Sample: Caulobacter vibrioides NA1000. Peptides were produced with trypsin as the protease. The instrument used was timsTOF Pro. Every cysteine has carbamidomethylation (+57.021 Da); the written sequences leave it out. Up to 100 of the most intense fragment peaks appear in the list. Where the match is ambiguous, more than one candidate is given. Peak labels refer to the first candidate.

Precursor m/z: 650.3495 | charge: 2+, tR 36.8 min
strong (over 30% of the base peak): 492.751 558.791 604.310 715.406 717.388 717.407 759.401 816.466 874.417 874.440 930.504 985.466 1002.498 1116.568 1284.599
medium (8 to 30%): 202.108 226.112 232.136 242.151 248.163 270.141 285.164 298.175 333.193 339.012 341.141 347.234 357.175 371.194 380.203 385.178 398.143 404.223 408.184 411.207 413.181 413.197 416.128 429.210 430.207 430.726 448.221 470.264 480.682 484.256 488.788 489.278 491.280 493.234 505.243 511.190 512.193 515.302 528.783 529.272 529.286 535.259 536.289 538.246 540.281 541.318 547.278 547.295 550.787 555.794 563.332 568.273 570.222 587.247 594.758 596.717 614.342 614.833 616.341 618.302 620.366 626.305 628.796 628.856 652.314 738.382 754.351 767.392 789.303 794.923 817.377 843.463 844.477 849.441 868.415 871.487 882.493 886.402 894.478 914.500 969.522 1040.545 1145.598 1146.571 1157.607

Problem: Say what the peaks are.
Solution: 248.163: y2; 347.234: y3; 759.401: y6; 380.203: y6^2+; 874.440: y7; 1002.498: y8; 614.833: y10^2+; 767.392: b7; 515.302: y4-H2O; 371.194: y6-H2O^2+; 429.210: y7-NH3^2+; 985.466: y8-NH3; 492.751: y8-H2O^2+; 493.234: y8-NH3^2+; 413.181: int. PEW; 470.264: int. LLQD

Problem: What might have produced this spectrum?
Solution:
1. ALLQDPEWVTK (confidence 99%)

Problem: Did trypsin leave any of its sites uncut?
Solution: No site was missed.